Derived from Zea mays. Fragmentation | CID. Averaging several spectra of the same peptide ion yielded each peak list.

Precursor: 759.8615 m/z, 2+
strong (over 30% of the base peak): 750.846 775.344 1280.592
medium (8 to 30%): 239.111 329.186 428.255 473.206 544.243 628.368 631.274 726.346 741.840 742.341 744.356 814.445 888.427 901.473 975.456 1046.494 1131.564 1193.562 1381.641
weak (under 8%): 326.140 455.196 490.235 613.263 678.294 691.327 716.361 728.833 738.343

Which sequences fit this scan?
- HTSFASLPGMWER [very high, 99%]

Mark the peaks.
b2 at 239.11, b3 at 326.14, b4-H2O at 455.20, b4 at 473.21, y3 at 490.24, b5 at 544.24, b6-H2O at 613.26, b6 at 631.27, y5 at 678.29, y12(2+) at 691.33, a7 at 716.36, b7-H2O at 726.35, b7 at 744.36, parent-H2O(2+) at 750.85, y6 at 775.34, y7 at 888.43, y8 at 975.46, y9 at 1046.49, y10 at 1193.56, y11 at 1280.59, y12 at 1381.64